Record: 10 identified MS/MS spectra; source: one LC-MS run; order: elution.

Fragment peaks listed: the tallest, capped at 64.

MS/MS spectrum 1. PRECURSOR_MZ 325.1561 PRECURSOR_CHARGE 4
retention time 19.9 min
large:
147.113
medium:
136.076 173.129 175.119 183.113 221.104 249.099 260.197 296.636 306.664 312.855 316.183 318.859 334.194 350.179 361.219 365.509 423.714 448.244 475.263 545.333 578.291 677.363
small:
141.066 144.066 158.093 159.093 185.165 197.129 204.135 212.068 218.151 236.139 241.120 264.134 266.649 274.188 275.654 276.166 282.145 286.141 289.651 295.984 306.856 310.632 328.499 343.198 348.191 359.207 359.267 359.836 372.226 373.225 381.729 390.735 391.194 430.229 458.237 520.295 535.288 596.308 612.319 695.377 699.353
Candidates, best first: {"NAEHFSHNSVR": 0.99}
Molecular formula: C54H80N20O18
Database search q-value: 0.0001
Measured neutral mass: 1296.595 Da
Ions assigned: 158.09: a_2, 175.12: y_1, 274.19: y_2, 306.66: y_5(2+), 328.50: y_8(3+), 350.18: y_6(2+), 361.22: y_3, 423.71: y_7(2+), 458.24: y_4-17, 475.26: y_4, 612.32: y_5, 699.35: y_6

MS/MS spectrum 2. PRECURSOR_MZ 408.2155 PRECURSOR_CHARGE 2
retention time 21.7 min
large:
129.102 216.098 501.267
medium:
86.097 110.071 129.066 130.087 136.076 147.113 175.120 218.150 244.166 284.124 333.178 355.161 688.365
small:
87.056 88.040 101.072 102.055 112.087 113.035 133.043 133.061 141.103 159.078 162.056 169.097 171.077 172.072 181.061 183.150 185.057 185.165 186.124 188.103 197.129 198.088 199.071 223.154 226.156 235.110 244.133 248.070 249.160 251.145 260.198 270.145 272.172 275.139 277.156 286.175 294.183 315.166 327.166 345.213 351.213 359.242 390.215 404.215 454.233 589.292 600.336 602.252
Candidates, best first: {"TNVPADAK": 0.99}
Molecular formula: C34H58N10O13
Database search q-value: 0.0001
Measured neutral mass: 814.416 Da
Ions assigned: 87.06: immonium N, 88.04: immonium D, 129.10: y_1-18, 130.09: y_1-17, 147.11: y_1, 188.10: a_2, 198.09: b_2-18, 199.07: b_2-17, 216.10: b_2, 218.15: y_2, 284.12: int(PAD), 315.17: b_3, 333.18: y_3, 355.16: int(PADA), 404.22: y_4, 501.27: y_5, 600.34: y_6

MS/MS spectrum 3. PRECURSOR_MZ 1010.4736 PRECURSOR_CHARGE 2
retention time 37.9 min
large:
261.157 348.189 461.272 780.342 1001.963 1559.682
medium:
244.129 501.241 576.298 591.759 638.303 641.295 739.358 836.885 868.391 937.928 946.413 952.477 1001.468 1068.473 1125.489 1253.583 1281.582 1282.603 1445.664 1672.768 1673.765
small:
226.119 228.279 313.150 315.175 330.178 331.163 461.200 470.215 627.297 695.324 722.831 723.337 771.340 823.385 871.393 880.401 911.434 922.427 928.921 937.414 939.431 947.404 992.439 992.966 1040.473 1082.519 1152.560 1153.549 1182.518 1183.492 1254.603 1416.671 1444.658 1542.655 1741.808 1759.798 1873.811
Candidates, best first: {"GTRGEHTEAEGGVYDISNK": 0.99}
Molecular formula: C83H130N26O33
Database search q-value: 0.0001
Measured neutral mass: 2018.933 Da
Ions assigned: 244.13: y_2-17, 261.16: y_2, 315.18: b_3, 330.18: y_3-18, 331.16: y_3-17, 348.19: y_3, 461.27: y_4, 470.22: b_9(2+), 501.24: b_5, 576.30: y_5, 591.76: b_12(2+), 638.30: b_6, 641.30: b_13(2+), 722.83: b_14(2+), 723.34: b_14(2+) isotope, 739.36: b_7, 771.34: b_15-18(2+), 780.34: b_15(2+), 836.89: b_16(2+), 868.39: b_8, 871.39: b_17-18(2+), 880.40: b_17(2+), 911.43: a_9, 922.43: y_17-18(2+), 928.92: b_18-17(2+), 937.41: b_18(2+), 939.43: b_9, 952.48: y_9, 1001.47: precursor-18(2+), 1001.96: precursor-17(2+), 1040.47: a_10, 1068.47: b_10, 1125.49: b_11, 1152.56: y_11, 1182.52: b_12, 1253.58: a_13, 1281.58: b_13, 1444.66: b_14, 1445.66: b_14 isotope, 1542.66: b_15-17, 1559.68: b_15, 1672.77: b_16, 1673.77: b_16 isotope, 1741.81: b_17-18, 1759.80: b_17, 1873.81: b_18

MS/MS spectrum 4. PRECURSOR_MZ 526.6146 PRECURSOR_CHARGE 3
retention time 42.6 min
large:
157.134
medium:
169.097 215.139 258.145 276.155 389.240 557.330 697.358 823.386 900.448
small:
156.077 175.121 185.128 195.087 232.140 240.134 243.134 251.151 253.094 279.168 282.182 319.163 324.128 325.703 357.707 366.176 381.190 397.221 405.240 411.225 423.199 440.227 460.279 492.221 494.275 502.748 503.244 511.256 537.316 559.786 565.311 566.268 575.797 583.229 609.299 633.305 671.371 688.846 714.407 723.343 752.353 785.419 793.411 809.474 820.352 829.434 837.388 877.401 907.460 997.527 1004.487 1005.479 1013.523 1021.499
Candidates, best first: {"AIKDHLDNNPALEK": 0.99}
Molecular formula: C68H112N20O23
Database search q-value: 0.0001
Measured neutral mass: 1576.822 Da
Ions assigned: 157.13: a_2, 169.10: int(PA), 185.13: b_2, 215.14: int(LE-28), 243.13: int(LE), 251.15: int(HL), 253.09: int(DH), 258.15: y_2-18, 276.16: y_2, 279.17: y_5(2+), 282.18: int(PAL), 366.18: int(DHL), 381.19: int(KDH), 389.24: y_3, 397.22: b_7(2+), 411.23: b_4-17, 460.28: y_4, 494.28: int(IKDH), 502.75: b_9-17(2+), 511.26: b_9(2+), 537.32: a_5, 557.33: y_5, 559.79: b_10(2+), 565.31: b_5, 575.80: y_10(2+), 633.31: y_11(2+), 671.37: y_6, 688.85: y_12-17(2+), 697.36: y_12(2+), 785.42: y_7, 793.41: b_7, 900.45: y_8, 907.46: b_8, 1004.49: b_9-17, 1013.52: y_9, 1021.50: b_9

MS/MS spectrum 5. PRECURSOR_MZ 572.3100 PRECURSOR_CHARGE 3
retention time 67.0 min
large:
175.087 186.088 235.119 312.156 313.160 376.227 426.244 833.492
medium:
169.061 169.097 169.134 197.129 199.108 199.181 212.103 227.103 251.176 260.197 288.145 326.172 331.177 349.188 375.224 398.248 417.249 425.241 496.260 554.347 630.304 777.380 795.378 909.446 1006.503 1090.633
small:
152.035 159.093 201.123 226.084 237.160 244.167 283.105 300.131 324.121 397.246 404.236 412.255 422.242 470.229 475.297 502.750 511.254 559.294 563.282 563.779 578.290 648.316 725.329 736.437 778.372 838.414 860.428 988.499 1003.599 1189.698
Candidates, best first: {"GQNPEVSGIPSVKQFK": 0.99}
Molecular formula: C76H123N21O24
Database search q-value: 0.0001
Measured neutral mass: 1713.908 Da
Ions assigned: 169.06: b_2-17, 186.09: b_2, 283.11: b_3-17, 300.13: b_3, 326.17: int(PEV), 397.25: int(IPSV), 412.26: int(PSVK), 417.25: y_7(2+), 422.24: y_3, 470.23: int(PEVSG), 736.44: y_6, 833.49: y_7, 1003.60: y_9, 1090.63: y_10, 1189.70: y_11

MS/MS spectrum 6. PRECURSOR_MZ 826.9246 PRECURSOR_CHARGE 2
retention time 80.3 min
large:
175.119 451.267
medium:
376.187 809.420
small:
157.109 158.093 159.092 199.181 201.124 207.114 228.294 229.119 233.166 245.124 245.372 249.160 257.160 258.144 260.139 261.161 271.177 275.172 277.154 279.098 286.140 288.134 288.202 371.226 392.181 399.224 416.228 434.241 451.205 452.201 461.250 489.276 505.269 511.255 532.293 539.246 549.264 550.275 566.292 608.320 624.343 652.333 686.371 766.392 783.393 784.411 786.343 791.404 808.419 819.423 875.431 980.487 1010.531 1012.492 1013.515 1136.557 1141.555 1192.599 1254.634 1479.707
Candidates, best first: {"DLGILEHSQQAWQK": 0.90}
Molecular formula: C73H113N21O23
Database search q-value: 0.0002
Measured neutral mass: 1651.835 Da
Ions assigned: 159.09: immonium W, 201.12: a_2, 229.12: b_2, 257.16: y_2-18, 258.14: a_3, 275.17: y_2, 286.14: b_3, 371.23: a_4, 399.22: b_4, 461.25: y_3, 532.29: y_4, 875.43: y_7, 1012.49: y_8, 1141.56: y_9, 1192.60: b_11, 1254.63: y_10

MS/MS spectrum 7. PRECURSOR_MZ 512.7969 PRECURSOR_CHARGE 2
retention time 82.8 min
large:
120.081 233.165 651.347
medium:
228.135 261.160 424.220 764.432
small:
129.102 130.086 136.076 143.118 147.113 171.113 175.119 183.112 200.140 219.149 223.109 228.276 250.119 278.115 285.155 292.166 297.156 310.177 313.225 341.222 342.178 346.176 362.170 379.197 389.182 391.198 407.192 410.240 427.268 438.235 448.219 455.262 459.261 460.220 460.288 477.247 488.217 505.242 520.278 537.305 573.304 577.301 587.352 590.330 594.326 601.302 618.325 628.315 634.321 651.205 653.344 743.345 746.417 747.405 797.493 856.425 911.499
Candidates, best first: {"IFIGGLNYK": 0.99}
Molecular formula: C50H77N11O12
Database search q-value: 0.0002
Measured neutral mass: 1023.579 Da
Ions assigned: 120.08: immonium F, 129.10: y_1-18, 130.09: y_1-17, 136.08: immonium Y, 143.12: int(IG-28), 147.11: y_1, 171.11: int(IG), 200.14: int(LN-28), 228.14: int(LN), 233.17: a_2, 250.12: int(NY-28), 261.16: b_2, 278.12: int(NY), 285.16: int(GLN), 292.17: y_2-18, 310.18: y_2, 341.22: int(IGGL), 342.18: int(GGLN), 391.20: int(LNY), 407.19: y_3-17, 424.22: y_3, 448.22: int(GLNY), 520.28: y_4-17, 537.31: y_4, 577.30: y_5-17, 594.33: y_5, 634.32: y_6-17, 651.35: y_6, 747.41: y_7-17, 764.43: y_7, 911.50: y_8

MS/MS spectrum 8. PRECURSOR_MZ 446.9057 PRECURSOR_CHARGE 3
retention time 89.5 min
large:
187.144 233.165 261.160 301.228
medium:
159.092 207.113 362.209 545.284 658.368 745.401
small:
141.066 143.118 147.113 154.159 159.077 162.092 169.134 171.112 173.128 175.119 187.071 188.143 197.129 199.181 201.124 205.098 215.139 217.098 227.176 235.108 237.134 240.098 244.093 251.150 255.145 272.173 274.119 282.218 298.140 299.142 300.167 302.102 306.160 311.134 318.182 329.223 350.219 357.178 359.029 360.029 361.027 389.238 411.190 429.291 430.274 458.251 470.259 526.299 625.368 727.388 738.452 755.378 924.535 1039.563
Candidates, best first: {"IGEDWIVHLEK": 0.90}
Molecular formula: C62H95N15O18
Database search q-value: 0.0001
Measured neutral mass: 1337.695 Da
Ions assigned: 143.12: a_2, 147.11: y_1, 159.09: immonium W, 171.11: b_2, 389.24: y_3, 526.30: y_4, 625.37: y_5, 738.45: y_6, 924.54: y_7, 1039.56: y_8
Probable co-eluting peptide: FSISWPR, 2+, precursor 446.74. Ions: 175.12: y_1, 235.11: b_2, 272.17: y_2, 458.25: y_3, 545.28: y_4, 658.37: y_5, 745.40: y_6

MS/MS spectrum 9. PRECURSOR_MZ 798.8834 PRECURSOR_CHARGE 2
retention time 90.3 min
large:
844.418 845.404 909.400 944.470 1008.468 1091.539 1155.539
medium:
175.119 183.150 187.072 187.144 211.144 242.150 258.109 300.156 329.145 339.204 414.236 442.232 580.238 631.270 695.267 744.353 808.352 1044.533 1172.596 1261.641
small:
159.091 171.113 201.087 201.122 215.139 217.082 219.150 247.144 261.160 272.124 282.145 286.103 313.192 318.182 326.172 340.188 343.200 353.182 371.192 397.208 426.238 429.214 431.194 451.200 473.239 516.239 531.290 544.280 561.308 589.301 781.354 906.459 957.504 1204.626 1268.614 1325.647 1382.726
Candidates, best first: {"AAEGLFVTIDEM[+15.9949]ER": 0.99}
Molecular formula: C68H109N17O25S
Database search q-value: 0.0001
Measured neutral mass: 1595.752 Da
Ions assigned: 175.12: y_1, 258.11: int(AEG), 272.12: b_3, 282.15: int(EGL-18), 300.16: int(EGL), 318.18: int(GLF), 329.15: b_4, 371.19: int(AEGL), 414.24: a_5, 442.23: b_5, 451.20: y_3, 516.24: y_4-64, 561.31: a_6, 580.24: y_4, 589.30: b_6, 631.27: y_5-64, 695.27: y_5, 744.35: y_6-64, 808.35: y_6, 845.40: y_7-64, 909.40: y_7, 944.47: y_8-64, 1008.47: y_8, 1091.54: y_9-64, 1155.54: y_9, 1204.63: y_10-64, 1261.64: y_11-64, 1268.61: y_10, 1325.65: y_11

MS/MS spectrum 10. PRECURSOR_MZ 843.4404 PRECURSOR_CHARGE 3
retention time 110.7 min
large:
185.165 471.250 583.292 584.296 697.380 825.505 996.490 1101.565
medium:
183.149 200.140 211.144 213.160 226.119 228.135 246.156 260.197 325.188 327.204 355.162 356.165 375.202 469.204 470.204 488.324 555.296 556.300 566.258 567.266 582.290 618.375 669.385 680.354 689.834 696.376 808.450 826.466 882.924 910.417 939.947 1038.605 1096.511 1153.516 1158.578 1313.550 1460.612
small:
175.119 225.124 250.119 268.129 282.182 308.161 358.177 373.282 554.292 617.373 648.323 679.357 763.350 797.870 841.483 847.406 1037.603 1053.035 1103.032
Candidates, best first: {"IVNPILNAVTDERFEEALEEAR": 0.99}
Molecular formula: C110H178N30O38
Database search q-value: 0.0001
Measured neutral mass: 2527.299 Da
Ions assigned: 175.12: y_1, 185.17: a_2, 213.16: b_2, 246.16: y_2, 325.19: int(NPI), 327.20: b_3, 375.20: y_3, 689.83: y_11(2+), 797.87: y_13(2+), 847.41: y_14(2+), 882.92: y_15(2+), 939.95: y_16(2+), 996.49: y_17(2+), 1053.04: y_18(2+), 1101.57: y_19(2+), 1158.58: y_20(2+)
Probable co-eluting peptide: NLFC[+57.0215]GWFDADLSDK, 2+, precursor 844.37. Ions: 228.14: b_2, 648.32: y_6, 763.35: y_7, 910.42: y_8, 1153.52: y_10, 1313.55: y_11, 1460.61: y_12

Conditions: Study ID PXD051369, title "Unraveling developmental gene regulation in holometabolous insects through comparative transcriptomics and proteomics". Sample from Bombyx mori. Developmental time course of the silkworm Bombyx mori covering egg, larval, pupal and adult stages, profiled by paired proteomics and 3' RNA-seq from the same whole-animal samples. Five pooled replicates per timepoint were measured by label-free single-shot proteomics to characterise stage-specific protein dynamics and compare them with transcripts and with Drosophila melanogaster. Conditions of this sample: material: whole animal; time: egg, freshly laid (white); stage: egg. The digest was prepared with trypsin. Instrument and fragmentation method: Orbitrap Exploris 480, HCD.